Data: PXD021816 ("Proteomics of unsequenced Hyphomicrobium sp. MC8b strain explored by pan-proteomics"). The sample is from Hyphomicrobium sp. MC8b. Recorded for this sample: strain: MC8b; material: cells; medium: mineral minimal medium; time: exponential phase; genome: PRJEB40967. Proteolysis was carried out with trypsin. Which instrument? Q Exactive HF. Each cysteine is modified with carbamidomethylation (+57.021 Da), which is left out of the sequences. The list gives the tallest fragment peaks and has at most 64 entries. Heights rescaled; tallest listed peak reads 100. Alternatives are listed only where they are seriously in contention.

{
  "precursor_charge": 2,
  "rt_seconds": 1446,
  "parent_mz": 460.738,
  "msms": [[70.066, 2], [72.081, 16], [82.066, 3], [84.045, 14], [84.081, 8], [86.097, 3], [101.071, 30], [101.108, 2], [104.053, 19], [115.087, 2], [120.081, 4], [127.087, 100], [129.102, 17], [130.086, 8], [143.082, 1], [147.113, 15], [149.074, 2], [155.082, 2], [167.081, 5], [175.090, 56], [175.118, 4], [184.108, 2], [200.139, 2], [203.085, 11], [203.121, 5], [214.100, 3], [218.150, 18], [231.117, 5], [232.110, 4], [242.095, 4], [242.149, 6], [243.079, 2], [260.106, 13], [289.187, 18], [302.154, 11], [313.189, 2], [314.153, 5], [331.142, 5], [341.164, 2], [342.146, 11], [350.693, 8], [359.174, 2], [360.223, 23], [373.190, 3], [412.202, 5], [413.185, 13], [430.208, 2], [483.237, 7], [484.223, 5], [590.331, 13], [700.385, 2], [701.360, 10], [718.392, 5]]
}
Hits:
1. AMQMVAAAK: very strong
Elemental formula: C38H69N11O11S2 | Calculated monoisotopic mass: 919.4619 Da | Explained intensity: 64% | Backbone bonds with an ion: 6 of 8 | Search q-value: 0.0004 | Neutral mass: 919.461 Da
Fragment ions: y1 at 147.113, y2 at 218.150, y3 at 289.187, y4 at 360.223, y6 at 590.331, y7 at 718.392, b2 at 203.085, b3 at 331.142, y1-H2O at 129.102, y1-NH3 at 130.086, y2-H2O at 200.139, y7-NH3 at 701.360, a2 at 175.090, int(AA-CO) at 115.087, int(AA) at 143.082, int(MV-CO) at 203.121, int(MV) at 231.117, int(MQ-CO) at 232.110, int(VAA) at 242.149, int(MQ) at 260.106, int(MVA) at 302.154, int(VAAA) at 313.189, int(QMV) at 359.174, int(MVAA) at 373.190, int(QMVA) at 430.208, imm. V at 72.081, imm. Q-NH3 at 84.045, imm. K-NH3 at 84.081, imm. Q at 101.071, imm. K at 101.108, imm. M at 104.053